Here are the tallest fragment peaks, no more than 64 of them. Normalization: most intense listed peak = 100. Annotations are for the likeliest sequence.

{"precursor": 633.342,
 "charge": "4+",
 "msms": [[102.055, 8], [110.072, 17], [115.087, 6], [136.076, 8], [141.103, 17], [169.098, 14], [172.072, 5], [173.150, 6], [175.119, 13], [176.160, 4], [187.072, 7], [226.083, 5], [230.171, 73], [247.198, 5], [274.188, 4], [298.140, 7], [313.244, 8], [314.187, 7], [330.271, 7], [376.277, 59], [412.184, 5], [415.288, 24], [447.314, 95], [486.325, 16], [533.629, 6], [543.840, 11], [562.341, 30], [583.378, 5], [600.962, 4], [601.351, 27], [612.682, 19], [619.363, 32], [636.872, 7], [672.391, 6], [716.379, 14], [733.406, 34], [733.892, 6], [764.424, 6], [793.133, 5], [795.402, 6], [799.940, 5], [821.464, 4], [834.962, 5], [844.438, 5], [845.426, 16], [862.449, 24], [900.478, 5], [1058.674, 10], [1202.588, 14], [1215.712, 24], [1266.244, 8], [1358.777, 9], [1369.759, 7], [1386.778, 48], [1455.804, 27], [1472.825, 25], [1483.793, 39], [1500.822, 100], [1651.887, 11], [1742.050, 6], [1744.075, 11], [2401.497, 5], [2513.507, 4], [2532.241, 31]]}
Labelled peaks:
376.277	y(1)
447.314	y(2)
562.341	y(3)
619.363	y(4)
733.406	y(5)
862.449	y(6)
415.288	b(2)
486.325	b(3)
601.351	b(4)
672.391	b(5)
543.840	b(7)++
1215.712	b(8)
636.872	b(9)++
1386.778	b(10)
1500.822	b(11)
834.962	b(13)++
716.379	y(5)-NH3
844.438	y(6)-H2O
845.426	y(6)-NH3
1369.759	b(10)-NH3
1483.793	b(11)-NH3
1651.887	b(13)-NH3
1358.777	a(10)
1472.825	a(11)
141.103	internal PA-CO
169.098	internal PA
172.072	internal GN
187.072	internal AD
298.140	internal PAE
412.184	internal NPAE
102.055	immonium E
230.171	cleaved tag
Putative peptide: GK(tmt)ADAGK(tmt)EGNNPAENGDAK(tmt)
Est. probability: 99%
PTMs: a TMT 6/10/11-plex tag on K2, a TMT 6/10/11-plex tag on K7 and a TMT 6/10/11-plex tag on K19
Formula: C97[13C]12H179N28[15N]3O37
Explained intensity: 75%
Source protein: Non-histone chromosomal protein HMG-17 (HMGN2, P05204)
Taxon: Homo sapiens
Measured neutral mass: 2529.339 Da
Order not fixed by the main ion series: G1-K2, G6-K7, P12-A13

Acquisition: The sample material stems from Homo sapiens. Proteins were digested with trypsin. The data come from Q Exactive HF-X. Fragment m/z values are singly charged equivalents where a charge could be assigned, and as recorded otherwise.